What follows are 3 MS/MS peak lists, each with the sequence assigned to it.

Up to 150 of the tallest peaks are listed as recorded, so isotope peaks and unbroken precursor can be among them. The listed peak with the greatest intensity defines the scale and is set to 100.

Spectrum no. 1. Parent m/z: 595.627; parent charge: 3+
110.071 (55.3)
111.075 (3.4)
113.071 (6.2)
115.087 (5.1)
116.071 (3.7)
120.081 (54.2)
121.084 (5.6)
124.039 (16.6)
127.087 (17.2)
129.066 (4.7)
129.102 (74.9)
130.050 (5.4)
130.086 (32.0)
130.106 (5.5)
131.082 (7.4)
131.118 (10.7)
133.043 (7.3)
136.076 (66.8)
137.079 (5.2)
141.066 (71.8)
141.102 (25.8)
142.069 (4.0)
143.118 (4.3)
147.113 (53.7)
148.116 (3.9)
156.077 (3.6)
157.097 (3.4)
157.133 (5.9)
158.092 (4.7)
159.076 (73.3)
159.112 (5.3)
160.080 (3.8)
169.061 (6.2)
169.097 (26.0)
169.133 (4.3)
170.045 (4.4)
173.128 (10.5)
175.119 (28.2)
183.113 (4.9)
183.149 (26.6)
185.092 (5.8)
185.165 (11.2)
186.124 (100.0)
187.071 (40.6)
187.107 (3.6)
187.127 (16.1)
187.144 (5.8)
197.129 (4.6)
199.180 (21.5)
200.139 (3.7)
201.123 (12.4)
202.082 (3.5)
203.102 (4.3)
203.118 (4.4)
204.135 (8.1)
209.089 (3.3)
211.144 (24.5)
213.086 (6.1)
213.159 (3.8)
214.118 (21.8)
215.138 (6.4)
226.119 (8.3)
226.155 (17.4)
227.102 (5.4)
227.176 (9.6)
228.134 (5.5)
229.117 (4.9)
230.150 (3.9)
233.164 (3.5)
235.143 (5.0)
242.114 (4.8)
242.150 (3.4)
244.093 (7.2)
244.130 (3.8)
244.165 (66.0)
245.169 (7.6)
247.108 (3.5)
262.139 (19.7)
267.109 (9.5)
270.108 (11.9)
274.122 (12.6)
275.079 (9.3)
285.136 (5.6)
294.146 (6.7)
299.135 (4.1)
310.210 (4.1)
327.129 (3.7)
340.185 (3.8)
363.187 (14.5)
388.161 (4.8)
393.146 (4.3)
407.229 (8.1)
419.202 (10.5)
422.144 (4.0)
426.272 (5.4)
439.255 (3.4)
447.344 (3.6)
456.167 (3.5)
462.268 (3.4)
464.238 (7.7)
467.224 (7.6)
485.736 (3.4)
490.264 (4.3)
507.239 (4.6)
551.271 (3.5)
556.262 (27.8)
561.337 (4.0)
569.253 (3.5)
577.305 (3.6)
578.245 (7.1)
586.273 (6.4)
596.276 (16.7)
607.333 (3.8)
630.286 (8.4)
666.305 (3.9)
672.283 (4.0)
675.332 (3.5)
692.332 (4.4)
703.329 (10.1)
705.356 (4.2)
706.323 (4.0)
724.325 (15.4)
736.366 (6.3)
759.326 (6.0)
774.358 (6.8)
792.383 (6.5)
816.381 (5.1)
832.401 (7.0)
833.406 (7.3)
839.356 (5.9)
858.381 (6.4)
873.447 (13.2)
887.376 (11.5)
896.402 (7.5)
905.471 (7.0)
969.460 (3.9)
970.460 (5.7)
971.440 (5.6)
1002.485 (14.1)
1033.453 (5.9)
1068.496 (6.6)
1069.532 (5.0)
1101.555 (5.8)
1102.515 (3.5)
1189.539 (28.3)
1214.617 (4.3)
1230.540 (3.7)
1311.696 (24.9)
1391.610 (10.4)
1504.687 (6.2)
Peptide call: GEGTEPLVEHESLYPK (confident, 99%)
Ion assignments: 129.102: y1-18 | 159.076: a2 | 136.076: imm(Y) | 244.165: y2 | 110.071: imm(H) | 147.113: y1 | 187.071: b2 | 130.086: y1-17 | 1311.696: y11 | 226.155: y2-18 | 1002.485: y8 | 873.447: y7 | 407.229: y3 | 467.224: internal HESL | 245.169: y2 M+1 | 244.093: b3 | 169.061: b2-18 | 1101.555: y9 | 130.106: y1-18 M+1 | 137.079: imm(Y) M+1 | 705.356: internal PLVEHE | 310.210: internal PLV | 148.116: y1 M+1 | 666.305: b7-18 | 340.185: internal EPL | 160.080: a2 M+1 | 327.129: b4-18 | 456.167: b5-18 | 111.075: imm(H) M+1 | 439.255: internal EPLV

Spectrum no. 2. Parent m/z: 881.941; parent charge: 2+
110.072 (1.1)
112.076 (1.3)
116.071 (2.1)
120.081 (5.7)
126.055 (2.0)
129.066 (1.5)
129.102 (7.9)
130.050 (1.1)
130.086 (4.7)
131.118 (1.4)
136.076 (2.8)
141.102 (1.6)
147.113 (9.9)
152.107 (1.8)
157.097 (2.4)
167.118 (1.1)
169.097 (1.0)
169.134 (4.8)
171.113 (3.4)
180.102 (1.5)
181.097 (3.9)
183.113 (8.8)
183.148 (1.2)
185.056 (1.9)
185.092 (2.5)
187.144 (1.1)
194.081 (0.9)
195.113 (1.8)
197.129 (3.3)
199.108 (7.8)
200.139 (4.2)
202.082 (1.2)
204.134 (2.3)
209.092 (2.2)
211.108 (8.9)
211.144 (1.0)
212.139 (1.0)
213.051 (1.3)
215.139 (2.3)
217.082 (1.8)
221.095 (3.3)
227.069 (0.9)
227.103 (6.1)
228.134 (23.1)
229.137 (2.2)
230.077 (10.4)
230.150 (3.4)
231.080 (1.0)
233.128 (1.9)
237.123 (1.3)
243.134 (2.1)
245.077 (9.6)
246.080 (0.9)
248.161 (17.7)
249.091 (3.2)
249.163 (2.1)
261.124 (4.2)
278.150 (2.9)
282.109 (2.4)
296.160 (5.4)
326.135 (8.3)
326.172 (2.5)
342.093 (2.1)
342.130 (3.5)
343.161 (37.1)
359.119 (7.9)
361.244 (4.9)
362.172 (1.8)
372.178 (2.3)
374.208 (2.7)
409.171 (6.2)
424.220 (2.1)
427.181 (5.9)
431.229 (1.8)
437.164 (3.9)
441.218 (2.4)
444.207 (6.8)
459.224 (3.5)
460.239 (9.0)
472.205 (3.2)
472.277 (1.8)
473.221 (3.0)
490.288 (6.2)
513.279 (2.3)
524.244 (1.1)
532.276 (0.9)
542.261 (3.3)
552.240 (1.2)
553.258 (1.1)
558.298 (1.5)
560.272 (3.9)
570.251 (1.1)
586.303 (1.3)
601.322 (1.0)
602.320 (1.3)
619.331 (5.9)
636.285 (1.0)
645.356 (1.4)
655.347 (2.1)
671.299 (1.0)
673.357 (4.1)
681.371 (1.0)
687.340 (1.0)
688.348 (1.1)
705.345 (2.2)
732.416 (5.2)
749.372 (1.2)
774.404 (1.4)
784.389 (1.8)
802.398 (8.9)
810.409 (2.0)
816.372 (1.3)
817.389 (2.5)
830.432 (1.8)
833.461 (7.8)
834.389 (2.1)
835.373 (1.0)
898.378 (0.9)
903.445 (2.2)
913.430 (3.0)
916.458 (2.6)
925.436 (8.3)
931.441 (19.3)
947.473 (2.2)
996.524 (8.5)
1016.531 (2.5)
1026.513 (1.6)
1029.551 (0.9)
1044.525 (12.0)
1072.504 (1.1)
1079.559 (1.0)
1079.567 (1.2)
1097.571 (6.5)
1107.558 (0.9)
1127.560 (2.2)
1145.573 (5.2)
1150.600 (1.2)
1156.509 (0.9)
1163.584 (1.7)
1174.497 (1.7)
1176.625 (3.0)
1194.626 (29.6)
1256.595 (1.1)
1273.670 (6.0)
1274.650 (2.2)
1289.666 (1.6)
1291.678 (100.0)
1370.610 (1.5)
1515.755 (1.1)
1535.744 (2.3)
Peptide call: LNDEPPTYTLEEITK (confident, 99%)
Ion assignments: 1291.678: y11 | 343.161: b3 | 1194.626: y10 | 228.134: b2 | 248.161: y2 | 230.077: internal ND | 147.113: y1 | 245.077: internal DE | 211.108: b2-17 | 996.524: y8 | 326.135: b3-17 | 129.102: y1-18 | 359.119: internal NDE | 833.461: y7 | 199.108: internal PT | 444.207: a4 | 1097.571: y9 | 490.288: y4 | 227.103: internal EP | 1273.670: y11-18 | 619.331: y5 | 296.160: internal PPT | 732.416: y6 | 361.244: y3 | 130.086: y1-17 | 200.139: a2 | 673.357: internal PPTYTL | 181.097: internal PT-18 | 560.272: internal PPTYT | 342.130: internal DEP | 459.224: internal PPTY | 230.150: y2-18 | 171.113: internal PT-28 | 197.129: internal TL-18 | 472.205: b4 | 1176.625: y10-18 | 473.221: internal TLEE | 278.150: internal PPT-18 | 136.076: imm(Y) | 215.139: internal TL | 1535.744: y13 | 372.178: internal LEE | 1274.650: y11-17 | 705.345: internal PTYTLE | 209.092: internal EP-18 | 229.137: b2 M+1 | 249.163: y2 M+1 | 243.134: internal LE | 472.277: y4-18 | 217.082: internal DE-28 | 362.172: internal PTY | 195.113: internal PP | 202.082: internal ND-28 | 167.118: internal PP-28 | 187.144: internal TL-28 | 1079.559: y9-18 | 601.322: y5-18 | 231.080: internal ND M+1 | 246.080: internal DE M+1

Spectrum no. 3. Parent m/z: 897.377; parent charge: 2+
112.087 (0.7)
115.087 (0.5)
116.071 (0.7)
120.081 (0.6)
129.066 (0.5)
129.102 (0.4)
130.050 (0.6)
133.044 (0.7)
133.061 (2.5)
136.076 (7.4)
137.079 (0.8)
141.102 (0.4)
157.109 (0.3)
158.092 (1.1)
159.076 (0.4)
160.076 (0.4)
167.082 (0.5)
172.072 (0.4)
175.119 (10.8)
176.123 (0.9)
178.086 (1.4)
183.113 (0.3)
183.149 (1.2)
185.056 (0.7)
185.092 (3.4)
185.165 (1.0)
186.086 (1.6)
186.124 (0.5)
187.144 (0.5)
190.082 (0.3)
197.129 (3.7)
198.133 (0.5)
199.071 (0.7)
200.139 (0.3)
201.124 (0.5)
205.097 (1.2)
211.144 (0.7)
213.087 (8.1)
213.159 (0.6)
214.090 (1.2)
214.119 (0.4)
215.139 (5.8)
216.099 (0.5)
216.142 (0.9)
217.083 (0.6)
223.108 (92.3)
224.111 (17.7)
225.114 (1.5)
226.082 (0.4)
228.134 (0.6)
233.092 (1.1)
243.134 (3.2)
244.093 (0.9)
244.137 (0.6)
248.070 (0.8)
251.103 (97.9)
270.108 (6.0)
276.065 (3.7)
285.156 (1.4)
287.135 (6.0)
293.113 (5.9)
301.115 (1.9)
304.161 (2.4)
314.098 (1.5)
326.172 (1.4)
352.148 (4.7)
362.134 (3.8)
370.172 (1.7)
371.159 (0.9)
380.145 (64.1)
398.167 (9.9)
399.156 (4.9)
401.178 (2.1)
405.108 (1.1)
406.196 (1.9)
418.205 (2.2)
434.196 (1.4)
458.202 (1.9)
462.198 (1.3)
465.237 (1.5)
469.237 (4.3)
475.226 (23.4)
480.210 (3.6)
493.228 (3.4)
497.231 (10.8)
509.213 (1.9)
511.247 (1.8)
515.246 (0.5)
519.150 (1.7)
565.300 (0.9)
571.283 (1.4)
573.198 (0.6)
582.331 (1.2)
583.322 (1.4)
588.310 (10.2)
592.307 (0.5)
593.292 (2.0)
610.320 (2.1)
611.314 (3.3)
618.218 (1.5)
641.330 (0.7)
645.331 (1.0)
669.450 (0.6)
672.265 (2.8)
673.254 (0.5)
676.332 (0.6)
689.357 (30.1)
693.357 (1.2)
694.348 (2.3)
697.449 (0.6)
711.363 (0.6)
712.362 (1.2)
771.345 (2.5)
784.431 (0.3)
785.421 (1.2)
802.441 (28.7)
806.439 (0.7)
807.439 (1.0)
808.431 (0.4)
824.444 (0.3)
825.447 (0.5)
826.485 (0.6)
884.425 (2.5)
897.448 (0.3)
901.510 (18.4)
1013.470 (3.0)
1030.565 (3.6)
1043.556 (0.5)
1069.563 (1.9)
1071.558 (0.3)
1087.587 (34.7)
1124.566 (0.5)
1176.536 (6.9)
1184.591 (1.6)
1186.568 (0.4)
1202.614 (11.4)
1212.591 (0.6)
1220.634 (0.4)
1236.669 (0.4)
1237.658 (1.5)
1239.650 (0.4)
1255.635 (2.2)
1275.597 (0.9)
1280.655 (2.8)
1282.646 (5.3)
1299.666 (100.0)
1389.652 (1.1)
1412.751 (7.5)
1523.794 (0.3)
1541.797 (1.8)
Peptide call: DC[+57.0215]ENVYELVYSSC[+57.0215]R (probable, 90%)
Ion assignments: 175.119: y1 | 136.076: imm(Y) | 1176.536: y9 | 276.065: b2 | 1013.470: y8 | 884.425: y7 | 771.345: y6 | 509.213: y4 | 519.150: b4 | 618.218: b5 | 158.092: y1-17 | 405.108: b3 | 1389.652: y11 | 176.123: y1 M+1 | 1275.597: y10 | 137.079: imm(Y) M+1 | 248.070: a2 | 112.087: imm(R-17) | 133.044: imm(C(cam)) | 157.109: y1-18

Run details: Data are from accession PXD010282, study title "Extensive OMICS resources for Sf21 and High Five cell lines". Species in the dataset: Spodoptera frugiperda and Trichoplusia ni. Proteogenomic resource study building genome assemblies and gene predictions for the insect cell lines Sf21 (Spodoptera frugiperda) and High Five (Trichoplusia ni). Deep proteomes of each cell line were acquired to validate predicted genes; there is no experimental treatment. Enzyme used for proteolysis: trypsin. Fragment m/z values are singly charged equivalents where a charge could be assigned, and as recorded otherwise.